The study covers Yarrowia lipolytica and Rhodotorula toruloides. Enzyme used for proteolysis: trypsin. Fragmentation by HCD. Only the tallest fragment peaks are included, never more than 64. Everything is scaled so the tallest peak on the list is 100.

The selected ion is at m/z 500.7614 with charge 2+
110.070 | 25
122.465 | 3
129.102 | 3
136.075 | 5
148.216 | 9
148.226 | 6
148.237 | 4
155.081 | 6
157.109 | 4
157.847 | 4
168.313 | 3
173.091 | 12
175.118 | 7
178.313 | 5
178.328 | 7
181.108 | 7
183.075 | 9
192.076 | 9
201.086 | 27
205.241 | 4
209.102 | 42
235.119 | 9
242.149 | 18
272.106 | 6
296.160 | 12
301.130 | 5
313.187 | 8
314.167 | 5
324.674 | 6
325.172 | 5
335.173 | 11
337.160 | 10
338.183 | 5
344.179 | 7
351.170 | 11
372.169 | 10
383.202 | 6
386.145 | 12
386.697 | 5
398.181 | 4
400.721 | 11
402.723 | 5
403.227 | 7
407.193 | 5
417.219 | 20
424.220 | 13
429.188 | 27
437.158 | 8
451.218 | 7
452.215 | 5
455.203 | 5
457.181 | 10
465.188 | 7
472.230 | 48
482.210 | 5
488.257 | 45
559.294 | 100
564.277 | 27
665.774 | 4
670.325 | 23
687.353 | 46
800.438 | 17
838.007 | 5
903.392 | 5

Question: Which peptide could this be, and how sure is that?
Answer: EALQAANAGR - 99%

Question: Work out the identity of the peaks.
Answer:
157.109 y1-H2O
173.091 a2
175.118 y1
183.075 b2-H2O
201.086 b2
242.149 internal-LQ
296.160 b3-H2O
313.187 internal-ALQ
314.167 b3
344.179 y7(2+)
400.721 y8(2+)
417.219 y4
424.220 b4-H2O
488.257 y5
559.294 y6
670.325 y7-NH3
687.353 y7
800.438 y8

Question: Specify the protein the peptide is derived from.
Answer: Citrate synthase (FGENESH: predicted gene_15.240, A0A0K3CQ20, Rhodotorula toruloides), residues 574 to 583; number of other genes with the same peptide: 3.

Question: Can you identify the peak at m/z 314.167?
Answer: m/z 314.167 is b3: the first 3 residues (EAL), charge 1+.

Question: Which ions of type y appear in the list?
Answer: y1, y4, y5, y6, y7 and y8.